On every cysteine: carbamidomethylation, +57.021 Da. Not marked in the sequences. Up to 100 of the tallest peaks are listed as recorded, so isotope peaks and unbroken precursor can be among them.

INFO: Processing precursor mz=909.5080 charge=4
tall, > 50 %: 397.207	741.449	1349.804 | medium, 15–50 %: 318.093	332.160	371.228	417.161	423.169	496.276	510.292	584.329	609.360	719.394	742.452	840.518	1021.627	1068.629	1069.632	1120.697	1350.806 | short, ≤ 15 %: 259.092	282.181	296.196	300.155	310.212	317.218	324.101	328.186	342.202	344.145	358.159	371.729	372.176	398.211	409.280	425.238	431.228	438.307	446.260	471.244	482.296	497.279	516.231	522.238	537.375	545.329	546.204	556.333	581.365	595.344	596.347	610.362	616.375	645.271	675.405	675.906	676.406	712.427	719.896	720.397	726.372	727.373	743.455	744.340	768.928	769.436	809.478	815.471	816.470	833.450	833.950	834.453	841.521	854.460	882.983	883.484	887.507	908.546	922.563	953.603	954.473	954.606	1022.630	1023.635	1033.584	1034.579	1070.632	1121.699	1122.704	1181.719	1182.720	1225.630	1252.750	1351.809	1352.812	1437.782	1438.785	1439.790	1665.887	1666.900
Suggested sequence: LVEELKPLVVSDDVEVVYCVPAIDIVPVVEAVK
Match confidence: 0.99
Mods: only the fixed ones
Molecular formula: C167H276N36O51S
Share of listed intensity explained: 88%
From protein: Triosephosphate isomerase (tpiA, C7GDN1)
Position in protein: 23-55
Marked peaks: EE internal (259.09), PAI internal (282.18), VPV internal (296.20), AID internal (300.16), PLV internal (310.21), y3 (317.22), SDD internal (318.09), YC internal (324.10), VEV internal (328.19), b3 (342.20), DVE internal (344.15), VEE internal (358.16), y7²⁺ (371.23), y7²⁺+i (371.73), EEL internal (372.18), PAID internal (397.21), PAID internal+i (398.21), PLVV internal (409.28), VSDD internal (417.16), VYC internal (423.17), DIVP internal (425.24), KPLV internal (438.31), y4 (446.26), b4 (471.24), PVVEA internal (496.28), PVVEA internal+i (497.28), PAIDI internal (510.29), VVYC internal (522.24), y5 (545.33), a5 (556.33), b5 (584.33), PVVEAV internal (595.34), PVVEAV internal+i (596.35), PAIDIV internal (609.36), PAIDIV internal+i (610.36), y13²⁺ (675.41), y13²⁺+i (675.91), y13²⁺+2i (676.41), b6 (712.43), b13²⁺ (719.39), b13²⁺+i (719.90), b13²⁺+2i (720.40), y7 (741.45), y7+i (742.45), y7+2i (743.46), b14²⁺ (768.93), b14²⁺+i (769.44), b7 (809.48), b15²⁺ (833.45), b15²⁺+i (833.95), b15²⁺+2i (834.45), y8 (840.52), y8+i (841.52), b16²⁺ (882.98), b16²⁺+i (883.48), b8 (922.56), y9 (953.60), y9+i (954.61), b9 (1021.63), b9+i (1022.63), b9+2i (1023.64), y10 (1068.63), y10+i (1069.63), y10+2i (1070.63), b10 (1120.70), b10+i (1121.70), b10+2i (1122.70), y11 (1181.72), y11+i (1182.72), y12 (1252.75), y13 (1349.80), y13+i (1350.81), y13+2i (1351.81), y13+3i (1352.81), b13 (1437.78), b13+i (1438.79), b13+2i (1439.79), b15 (1665.89), b15+i (1666.90)

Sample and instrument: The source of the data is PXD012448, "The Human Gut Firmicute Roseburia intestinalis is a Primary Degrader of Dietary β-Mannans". The biological source of the sample is Roseburia intestinalis L1-82. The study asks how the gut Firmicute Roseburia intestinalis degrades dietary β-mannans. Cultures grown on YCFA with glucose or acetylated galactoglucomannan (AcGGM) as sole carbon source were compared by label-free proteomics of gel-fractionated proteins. Recorded for this sample: strain: L1-82; genome: PRJNA30005; medium: YCFA with 0.5% glucose; time: mid-exponential phase. Protease used: trypsin. Data were collected with HCD fragmentation on Q Exactive.